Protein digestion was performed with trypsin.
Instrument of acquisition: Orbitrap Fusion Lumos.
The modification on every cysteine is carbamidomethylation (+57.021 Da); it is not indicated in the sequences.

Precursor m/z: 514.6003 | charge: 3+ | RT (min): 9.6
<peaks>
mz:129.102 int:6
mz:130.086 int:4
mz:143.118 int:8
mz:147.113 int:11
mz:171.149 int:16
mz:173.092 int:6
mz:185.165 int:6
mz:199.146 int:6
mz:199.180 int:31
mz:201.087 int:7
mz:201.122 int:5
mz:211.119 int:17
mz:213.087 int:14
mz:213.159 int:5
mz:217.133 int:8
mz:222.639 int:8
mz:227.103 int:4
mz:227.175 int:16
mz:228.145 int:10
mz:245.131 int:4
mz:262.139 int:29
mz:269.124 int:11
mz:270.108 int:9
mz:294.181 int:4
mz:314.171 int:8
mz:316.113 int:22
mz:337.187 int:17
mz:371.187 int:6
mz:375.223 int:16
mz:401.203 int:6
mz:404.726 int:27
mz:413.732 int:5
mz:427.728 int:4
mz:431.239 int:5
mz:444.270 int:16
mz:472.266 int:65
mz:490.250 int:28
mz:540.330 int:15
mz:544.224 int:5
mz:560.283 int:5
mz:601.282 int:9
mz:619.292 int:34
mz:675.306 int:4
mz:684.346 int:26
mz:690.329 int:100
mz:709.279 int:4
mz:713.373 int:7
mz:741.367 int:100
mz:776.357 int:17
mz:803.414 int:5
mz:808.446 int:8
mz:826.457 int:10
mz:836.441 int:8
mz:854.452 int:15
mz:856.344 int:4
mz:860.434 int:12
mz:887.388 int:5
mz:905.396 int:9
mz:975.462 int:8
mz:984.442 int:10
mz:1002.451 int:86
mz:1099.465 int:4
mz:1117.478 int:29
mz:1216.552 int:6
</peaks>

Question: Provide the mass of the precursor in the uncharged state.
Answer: 1540.779 Da; that is (m/z − 1.00728) times 3.

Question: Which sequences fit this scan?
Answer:
1. LLVVDPETDEHFK [very strong, 99%]

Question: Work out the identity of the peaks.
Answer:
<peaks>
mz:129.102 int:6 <y1-18>
mz:130.086 int:4 <y1-17>
mz:143.118 int:8 <n/a>
mz:147.113 int:11 <y1>
mz:171.149 int:16 <n/a>
mz:173.092 int:6 <n/a>
mz:185.165 int:6 <n/a>
mz:199.146 int:6 <n/a>
mz:199.180 int:31 <a2>
mz:201.087 int:7 <n/a>
mz:201.122 int:5 <n/a>
mz:211.119 int:17 <n/a>
mz:213.087 int:14 <n/a>
mz:213.159 int:5 <n/a>
mz:217.133 int:8 <n/a>
mz:222.639 int:8 <n/a>
mz:227.103 int:4 <n/a>
mz:227.175 int:16 <b2>
mz:228.145 int:10 <n/a>
mz:245.131 int:4 <n/a>
mz:262.139 int:29 <n/a>
mz:269.124 int:11 <n/a>
mz:270.108 int:9 <n/a>
mz:294.181 int:4 <y2>
mz:314.171 int:8 <VVD internal>
mz:316.113 int:22 <n/a>
mz:337.187 int:17 <n/a>
mz:371.187 int:6 <n/a>
mz:375.223 int:16 <n/a>
mz:401.203 int:6 <n/a>
mz:404.726 int:27 <n/a>
mz:413.732 int:5 <n/a>
mz:427.728 int:4 <n/a>
mz:431.239 int:5 <y3>
mz:444.270 int:16 <n/a>
mz:472.266 int:65 <n/a>
mz:490.250 int:28 <n/a>
mz:540.330 int:15 <n/a>
mz:544.224 int:5 <n/a>
mz:560.283 int:5 <y4>
mz:601.282 int:9 <n/a>
mz:619.292 int:34 <n/a>
mz:675.306 int:4 <y5>
mz:684.346 int:26 <n/a>
mz:690.329 int:100 <n/a>
mz:709.279 int:4 <PETDEH internal>
mz:713.373 int:7 <n/a>
mz:741.367 int:100 <n/a>
mz:776.357 int:17 <y6>
mz:803.414 int:5 <n/a>
mz:808.446 int:8 <n/a>
mz:826.457 int:10 <n/a>
mz:836.441 int:8 <n/a>
mz:854.452 int:15 <n/a>
mz:856.344 int:4 <n/a>
mz:860.434 int:12 <n/a>
mz:887.388 int:5 <y7-18>
mz:905.396 int:9 <y7>
mz:975.462 int:8 <n/a>
mz:984.442 int:10 <y8-18>
mz:1002.451 int:86 <y8>
mz:1099.465 int:4 <y9-18>
mz:1117.478 int:29 <y9>
mz:1216.552 int:6 <y10>
</peaks>

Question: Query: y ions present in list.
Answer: y1, y2, y3, y4, y5, y6, y7, y8, y9 and y10.

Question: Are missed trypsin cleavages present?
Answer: None were missed.